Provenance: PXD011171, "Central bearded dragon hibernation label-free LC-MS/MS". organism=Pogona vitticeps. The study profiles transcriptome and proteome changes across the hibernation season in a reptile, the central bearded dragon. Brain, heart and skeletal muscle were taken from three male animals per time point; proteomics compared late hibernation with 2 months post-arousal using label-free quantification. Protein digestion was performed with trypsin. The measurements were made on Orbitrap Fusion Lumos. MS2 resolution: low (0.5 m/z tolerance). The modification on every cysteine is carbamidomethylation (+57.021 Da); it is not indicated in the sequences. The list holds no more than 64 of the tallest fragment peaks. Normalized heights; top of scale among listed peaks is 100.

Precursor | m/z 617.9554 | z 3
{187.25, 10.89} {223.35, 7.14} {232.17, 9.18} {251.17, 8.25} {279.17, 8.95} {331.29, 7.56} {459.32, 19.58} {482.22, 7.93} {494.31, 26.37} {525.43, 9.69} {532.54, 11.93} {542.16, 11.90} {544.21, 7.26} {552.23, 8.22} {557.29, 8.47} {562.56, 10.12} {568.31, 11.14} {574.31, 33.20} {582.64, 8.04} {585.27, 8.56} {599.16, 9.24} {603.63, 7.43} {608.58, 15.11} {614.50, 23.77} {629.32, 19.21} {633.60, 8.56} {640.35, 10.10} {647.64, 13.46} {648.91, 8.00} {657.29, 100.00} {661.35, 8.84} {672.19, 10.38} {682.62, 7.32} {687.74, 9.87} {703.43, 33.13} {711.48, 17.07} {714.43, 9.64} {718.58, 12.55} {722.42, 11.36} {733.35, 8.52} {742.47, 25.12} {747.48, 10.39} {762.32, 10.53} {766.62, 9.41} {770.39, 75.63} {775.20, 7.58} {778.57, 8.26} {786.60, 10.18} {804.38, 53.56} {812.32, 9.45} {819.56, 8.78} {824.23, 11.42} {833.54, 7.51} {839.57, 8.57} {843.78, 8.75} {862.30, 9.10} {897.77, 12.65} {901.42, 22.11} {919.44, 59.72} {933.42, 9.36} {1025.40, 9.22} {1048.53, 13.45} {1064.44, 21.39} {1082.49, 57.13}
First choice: HIDGAYIYDTEDQVGR
How sure: low
Other candidates: HIDGAYLYDTEDQVGR (low)
The sequence fits with Ile and with Leu.
Measured neutral mass: 1850.844 Da
Fragment annotation, assuming the first: 223.35 a2 | 232.17 y2 | 251.17 b2 | 331.29 y3 | 459.32 y4 | 494.31 b5 | 557.29 y5-NH3 | 574.31 y5 | 629.32 a6 | 657.29 b6 | 703.43 y6 | 770.39 b7 | 804.38 y7 | 839.57 b15(2+) | 901.42 y8-H2O | 919.44 y8 | 933.42 b8 | 1048.53 b9 | 1082.49 y9